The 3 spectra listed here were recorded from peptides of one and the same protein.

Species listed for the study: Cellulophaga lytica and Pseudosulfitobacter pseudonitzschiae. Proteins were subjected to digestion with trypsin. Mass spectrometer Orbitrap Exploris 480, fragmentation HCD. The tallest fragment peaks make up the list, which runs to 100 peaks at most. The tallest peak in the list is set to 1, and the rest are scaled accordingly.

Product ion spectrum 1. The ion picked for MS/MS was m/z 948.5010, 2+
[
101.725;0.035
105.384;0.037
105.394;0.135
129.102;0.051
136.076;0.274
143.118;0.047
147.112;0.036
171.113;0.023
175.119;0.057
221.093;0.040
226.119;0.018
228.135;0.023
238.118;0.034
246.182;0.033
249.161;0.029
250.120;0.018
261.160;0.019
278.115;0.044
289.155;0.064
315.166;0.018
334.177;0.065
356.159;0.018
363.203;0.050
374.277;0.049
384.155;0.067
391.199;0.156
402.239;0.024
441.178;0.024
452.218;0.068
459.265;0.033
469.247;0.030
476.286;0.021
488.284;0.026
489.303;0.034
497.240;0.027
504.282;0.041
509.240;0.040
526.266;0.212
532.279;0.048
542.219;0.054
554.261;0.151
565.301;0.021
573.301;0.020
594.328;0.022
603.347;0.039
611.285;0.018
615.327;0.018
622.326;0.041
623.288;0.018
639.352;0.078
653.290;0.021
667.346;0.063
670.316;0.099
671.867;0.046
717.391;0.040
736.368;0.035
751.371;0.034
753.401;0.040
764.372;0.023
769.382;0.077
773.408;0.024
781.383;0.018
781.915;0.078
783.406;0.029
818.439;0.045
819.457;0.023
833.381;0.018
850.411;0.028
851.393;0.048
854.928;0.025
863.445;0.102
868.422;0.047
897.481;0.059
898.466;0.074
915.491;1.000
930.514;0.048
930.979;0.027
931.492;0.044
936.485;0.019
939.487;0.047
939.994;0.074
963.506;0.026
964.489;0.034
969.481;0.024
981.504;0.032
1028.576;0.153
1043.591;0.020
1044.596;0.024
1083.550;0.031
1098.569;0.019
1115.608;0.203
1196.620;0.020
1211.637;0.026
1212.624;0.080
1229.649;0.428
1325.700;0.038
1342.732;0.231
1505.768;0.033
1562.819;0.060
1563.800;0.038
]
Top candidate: GLYGYINSLPTNNDKVK
Certainty: confident, 99%
Assignments:
y1-H2O 129.102
imm Y 136.076
a2 143.118
y1 147.112
b2 171.113
internal YG 221.093
internal IN 228.135
y2 246.182
internal INS 315.166
b3 334.177
a4 363.203
y3 374.277
internal YGY 384.155
b4 391.199
y4 489.303
internal LYGY 497.240
a5 526.266
internal PTNND 542.219
b5 554.261
y5 603.347
y11++ 615.327
a6 639.352
b6 667.346
internal PTNNDK 670.316
y12++ 671.867
y6 717.391
y13++ 753.401
y14-NH3++ 773.408
b7 781.383
y14++ 781.915
y7 818.439
b8-H2O 850.411
b8-NH3 851.393
y15-NH3++ 854.928
y15++ 863.445
b8 868.422
y8-H2O 897.481
y8-NH3 898.466
y8 915.491
precursor-H2O++ 939.487
precursor-H2O++ 13C 939.994
b9 981.504
y9 1028.576
y10 1115.608
y11-H2O 1211.637
y11-NH3 1212.624
y11 1229.649
y12-NH3 1325.700
y12 1342.732
y14 1562.819

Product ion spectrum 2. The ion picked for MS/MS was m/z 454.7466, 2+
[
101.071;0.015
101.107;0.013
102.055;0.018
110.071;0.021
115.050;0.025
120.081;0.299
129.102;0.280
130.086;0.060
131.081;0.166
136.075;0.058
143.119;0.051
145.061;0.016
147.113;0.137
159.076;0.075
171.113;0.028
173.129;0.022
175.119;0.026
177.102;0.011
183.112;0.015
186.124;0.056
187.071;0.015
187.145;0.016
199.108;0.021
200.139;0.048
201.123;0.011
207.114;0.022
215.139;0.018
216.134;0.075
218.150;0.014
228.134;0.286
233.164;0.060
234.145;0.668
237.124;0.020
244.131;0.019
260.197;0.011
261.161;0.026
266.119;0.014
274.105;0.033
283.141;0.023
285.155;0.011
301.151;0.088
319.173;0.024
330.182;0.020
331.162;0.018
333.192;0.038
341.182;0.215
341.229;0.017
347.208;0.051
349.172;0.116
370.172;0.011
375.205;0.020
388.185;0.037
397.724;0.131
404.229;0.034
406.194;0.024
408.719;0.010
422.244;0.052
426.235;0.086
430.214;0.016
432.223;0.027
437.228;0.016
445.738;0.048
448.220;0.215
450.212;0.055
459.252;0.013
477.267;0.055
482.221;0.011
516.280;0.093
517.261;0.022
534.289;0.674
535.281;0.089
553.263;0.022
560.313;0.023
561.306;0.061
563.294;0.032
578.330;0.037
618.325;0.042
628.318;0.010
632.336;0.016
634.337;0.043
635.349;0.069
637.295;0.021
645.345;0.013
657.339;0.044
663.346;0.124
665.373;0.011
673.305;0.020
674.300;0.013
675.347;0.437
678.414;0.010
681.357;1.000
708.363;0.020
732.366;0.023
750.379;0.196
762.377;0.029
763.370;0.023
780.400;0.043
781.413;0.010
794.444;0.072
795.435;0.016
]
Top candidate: GGLFGKDSK
Certainty: confident, 99%
Assignments:
imm K 101.107
b2 115.050
imm F 120.081
y1-H2O 129.102
y1-NH3 130.086
internal GL-CO 143.119
y1 147.113
internal GL 171.113
internal GK 186.124
a3 200.139
y2-H2O 216.134
b3 228.134
internal LF-CO 233.164
y2 234.145
internal KD 244.131
internal LF 261.161
internal GKD 301.151
y3-H2O 331.162
internal FGK 333.192
y6++ 341.182
a4 347.208
y3 349.172
b4 375.205
internal GKDS 388.185
y7++ 397.724
a5 404.229
y8++ 426.235
b5 432.223
precursor-H2O++ 445.738
internal FGKD 448.220
y4-H2O 459.252
y4 477.267
y5-H2O 516.280
y5-NH3 517.261
y5 534.289
b7-H2O 657.339
y6-H2O 663.346
b7 675.347
y6 681.357
b8 762.377
y7 794.444

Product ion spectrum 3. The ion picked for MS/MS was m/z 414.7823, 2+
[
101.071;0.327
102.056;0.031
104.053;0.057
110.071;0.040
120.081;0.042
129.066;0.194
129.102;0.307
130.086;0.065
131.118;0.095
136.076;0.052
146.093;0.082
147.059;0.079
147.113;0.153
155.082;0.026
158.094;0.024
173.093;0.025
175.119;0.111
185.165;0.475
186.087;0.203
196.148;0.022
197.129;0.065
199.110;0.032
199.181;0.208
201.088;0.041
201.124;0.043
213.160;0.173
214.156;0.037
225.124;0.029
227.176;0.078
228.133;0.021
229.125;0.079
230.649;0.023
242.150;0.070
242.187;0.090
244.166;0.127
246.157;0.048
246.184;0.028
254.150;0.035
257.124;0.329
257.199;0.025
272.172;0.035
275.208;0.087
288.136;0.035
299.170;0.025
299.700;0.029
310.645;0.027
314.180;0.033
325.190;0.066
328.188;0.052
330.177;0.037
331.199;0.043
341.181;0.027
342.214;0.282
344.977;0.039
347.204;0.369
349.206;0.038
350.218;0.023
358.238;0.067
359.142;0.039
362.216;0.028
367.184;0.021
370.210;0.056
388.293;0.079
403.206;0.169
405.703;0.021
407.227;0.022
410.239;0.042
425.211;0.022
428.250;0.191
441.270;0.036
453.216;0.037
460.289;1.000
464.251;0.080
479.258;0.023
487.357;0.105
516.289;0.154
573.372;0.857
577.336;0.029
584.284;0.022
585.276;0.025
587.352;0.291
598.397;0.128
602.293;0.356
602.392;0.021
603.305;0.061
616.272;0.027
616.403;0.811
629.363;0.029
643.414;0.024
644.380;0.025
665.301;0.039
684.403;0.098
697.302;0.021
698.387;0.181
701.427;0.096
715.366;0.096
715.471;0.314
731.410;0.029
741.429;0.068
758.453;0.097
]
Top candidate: IVEVLKK
Certainty: confident, 99%
Assignments:
imm E 102.056
y1-H2O 129.102
y1-NH3 130.086
y1 147.113
a2 185.165
b2 213.160
y2-H2O 257.199
y2 275.208
y5-H2O++ 299.700
internal VEV 328.188
y6++ 358.238
y3 388.293
b4 441.270
y4 487.357
y5-H2O 598.397
y5 616.403
y6 715.471
Likely also present: AGQIITAR, 2+, precursor 415.25. Ions: b2 129.066, y1 175.119, y2 246.157, b3 257.124, y3 347.204, b4 370.210, y4 460.289, y5 573.372, y6 701.427, y7 758.453

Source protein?
DUF4272 domain-containing protein (Celly_3087, F0RDG2, Cellulophaga lytica).

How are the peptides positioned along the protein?
IVEVLKK (15-21), GGLFGKDSK (43-51), GLYGYINSLPTNNDKVK (80-96).

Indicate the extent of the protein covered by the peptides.
In residues: 33 of 404, or 8%.